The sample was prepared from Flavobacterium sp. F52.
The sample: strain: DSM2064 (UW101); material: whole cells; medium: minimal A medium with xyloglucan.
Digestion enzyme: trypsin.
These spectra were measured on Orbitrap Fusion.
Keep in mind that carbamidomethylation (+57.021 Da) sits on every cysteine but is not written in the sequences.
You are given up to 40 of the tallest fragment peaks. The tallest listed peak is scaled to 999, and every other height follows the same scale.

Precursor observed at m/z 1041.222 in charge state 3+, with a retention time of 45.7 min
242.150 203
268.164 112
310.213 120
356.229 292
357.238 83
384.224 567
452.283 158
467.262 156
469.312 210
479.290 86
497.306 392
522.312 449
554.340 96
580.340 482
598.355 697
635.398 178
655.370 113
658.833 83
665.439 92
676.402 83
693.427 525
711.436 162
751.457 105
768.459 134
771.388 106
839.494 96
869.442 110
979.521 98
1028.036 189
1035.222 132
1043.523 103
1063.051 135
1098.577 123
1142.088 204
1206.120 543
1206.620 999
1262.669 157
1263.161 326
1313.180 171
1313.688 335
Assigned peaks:
* 242.150 = b3
* 356.229 = a5
* 384.224 = b5
* 469.312 = a6
* 479.290 = b6-18
* 497.306 = b6
* 522.312 = y4
* 580.340 = b7-18
* 598.355 = b7
* 635.398 = y5
* 693.427 = b8-18
* 711.436 = b8
* 768.459 = b9
* 839.494 = b10
* 869.442 = y16-18(2+)
* 1035.222 = precursor-18(3+)
* 1063.051 = y20(2+)
* 1098.577 = y21(2+)
* 1142.088 = y22(2+)
* 1206.120 = y24(2+)
* 1206.620 = y24(2+) iso1
* 1262.669 = y25(2+)
* 1263.161 = y25(2+) iso1
* 1313.180 = y26(2+)
* 1313.688 = y26(2+) iso1
Peptide: GIAAALTLGASAAQIGTAFLATDESNALPIHR, probability 0.90
Theoretical neutral mass: 3120.6568 Da | Intensity explained: 82% | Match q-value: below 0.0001 | Residues whose order the peaks leave open: G1-A3, A13-A27, P29-R32